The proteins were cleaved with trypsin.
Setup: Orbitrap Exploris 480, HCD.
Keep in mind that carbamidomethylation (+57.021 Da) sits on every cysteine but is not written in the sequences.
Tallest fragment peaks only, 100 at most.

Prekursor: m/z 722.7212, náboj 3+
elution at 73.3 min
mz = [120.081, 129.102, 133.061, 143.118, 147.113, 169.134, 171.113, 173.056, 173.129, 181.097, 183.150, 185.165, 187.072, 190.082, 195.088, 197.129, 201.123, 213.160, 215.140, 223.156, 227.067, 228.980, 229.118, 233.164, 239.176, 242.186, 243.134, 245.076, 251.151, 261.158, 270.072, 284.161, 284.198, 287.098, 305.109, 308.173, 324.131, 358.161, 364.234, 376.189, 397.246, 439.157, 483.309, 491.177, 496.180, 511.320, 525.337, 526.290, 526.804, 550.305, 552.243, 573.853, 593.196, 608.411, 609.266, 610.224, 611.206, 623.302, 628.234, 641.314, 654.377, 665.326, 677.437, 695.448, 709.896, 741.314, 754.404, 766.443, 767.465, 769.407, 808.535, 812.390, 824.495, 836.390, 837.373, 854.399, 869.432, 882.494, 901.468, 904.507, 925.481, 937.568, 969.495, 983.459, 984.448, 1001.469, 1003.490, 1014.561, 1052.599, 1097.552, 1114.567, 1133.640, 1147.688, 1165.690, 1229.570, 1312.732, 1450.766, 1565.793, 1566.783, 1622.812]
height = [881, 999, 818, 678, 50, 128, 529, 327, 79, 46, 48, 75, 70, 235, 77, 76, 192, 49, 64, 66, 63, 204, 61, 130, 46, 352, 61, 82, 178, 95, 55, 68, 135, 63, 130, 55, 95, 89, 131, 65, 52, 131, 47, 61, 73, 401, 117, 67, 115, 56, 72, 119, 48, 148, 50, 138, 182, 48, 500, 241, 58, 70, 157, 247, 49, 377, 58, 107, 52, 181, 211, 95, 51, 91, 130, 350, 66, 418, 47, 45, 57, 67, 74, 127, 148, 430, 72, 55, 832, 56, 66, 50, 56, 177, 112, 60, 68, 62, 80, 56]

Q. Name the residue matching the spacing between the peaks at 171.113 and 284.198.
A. The residue matching the gap of 113.085 is leucine or isoleucine (L/I), residue mass 113.084.

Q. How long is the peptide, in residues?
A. Length: 20 residues.

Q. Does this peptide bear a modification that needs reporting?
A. No modification to report.

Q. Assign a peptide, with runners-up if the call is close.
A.
  AVIKPVSLEDLFILHGEDGN (confidence 0.99)

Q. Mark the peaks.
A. 120.081 is immonium F | 133.061 is y1 | 143.118 is a2 | 169.134 is internal PV-CO | 171.113 is b2 | 173.056 is y2-NH3 | 173.129 is internal SL-CO | 185.165 is internal VI-CO | 187.072 is internal GE | 190.082 is y2 | 195.088 is internal HG | 197.129 is internal PV | 201.123 is internal SL | 213.160 is internal VI | 215.140 is internal LE-CO | 223.156 is internal LH-CO | 227.067 is internal ED-H2O | 229.118 is internal DL | 233.164 is internal LF-CO | 242.186 is internal IK | 243.134 is internal LE | 245.076 is internal ED | 251.151 is internal LH | 261.158 is internal LF | 284.161 is internal PVS | 284.198 is b3 | 287.098 is y3-H2O | 305.109 is y3 | 308.173 is internal LHG | 324.131 is internal HGE | 358.161 is internal LED | 364.234 is internal ILH | 376.189 is internal DLF | 397.246 is internal PVSL | 439.157 is internal HGED | 491.177 is y5 | 526.290 is internal PVSLE | 526.804 is b10^2 | 608.411 is b6 | 610.224 is y6-H2O | 611.206 is y6-NH3 | 628.234 is y6 | 641.314 is internal PVSLED | 677.437 is b7-H2O | 695.448 is b7 | 741.314 is y7 | 808.535 is b8 | 836.390 is y8-H2O | 837.373 is y8-NH3 | 854.399 is y8 | 869.432 is y16-NH3^2 | 937.568 is b9 | 983.459 is y9-H2O | 984.448 is y9-NH3 | 1001.469 is y9 | 1052.599 is b10 | 1114.567 is y10 | 1147.688 is b11-H2O | 1165.690 is b11 | 1229.570 is y11 | 1312.732 is b12

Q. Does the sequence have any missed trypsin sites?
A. Zero missed sites.

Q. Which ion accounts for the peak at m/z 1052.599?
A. The peak at m/z 1052.599 is the ion b10, which here means the first 10 residues (AVIKPVSLED), charge 1+.